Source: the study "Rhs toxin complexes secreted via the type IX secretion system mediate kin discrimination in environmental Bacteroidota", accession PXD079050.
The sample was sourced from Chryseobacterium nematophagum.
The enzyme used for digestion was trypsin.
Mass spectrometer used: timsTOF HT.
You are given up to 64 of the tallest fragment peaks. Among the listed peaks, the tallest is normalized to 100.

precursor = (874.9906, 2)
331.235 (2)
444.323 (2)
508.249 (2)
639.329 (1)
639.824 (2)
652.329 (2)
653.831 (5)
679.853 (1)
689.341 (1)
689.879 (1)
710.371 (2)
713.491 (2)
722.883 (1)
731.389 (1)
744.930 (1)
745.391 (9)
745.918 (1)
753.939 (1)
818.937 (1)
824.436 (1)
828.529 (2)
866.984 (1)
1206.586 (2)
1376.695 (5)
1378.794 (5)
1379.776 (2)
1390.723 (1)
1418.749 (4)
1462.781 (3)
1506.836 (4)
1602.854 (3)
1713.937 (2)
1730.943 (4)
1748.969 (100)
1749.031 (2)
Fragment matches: 1748.969 is precursor | 745.391 is b14^2 | 1378.794 is y13 | 1506.836 is y14 | 1418.749 is b13 | 1602.854 is b15 | 1206.586 is b11 | 713.491 is y7 | 444.323 is y4 | 828.529 is y8 | 331.235 is y3 | 508.249 is b4 | 744.930 is y14-H2O^2
Proposed peptide: IEQHGNNKDVAVIAIK
How sure: 0.99
Lower-ranked matches: none close
Mods: none | Formula: C76H129N23O24 | Theoretical neutral mass: 1747.9581 Da | Share of listed intensity explained: 76% | Bonds covered: 10 of 15 | Protein: Outer membrane lipoprotein carrier protein LolA (D1631_10595, A0A3M7LB71) | Protein positions: 172-187 | Taxon: Chryseobacterium nematophagum | Observed mass: 1747.967 Da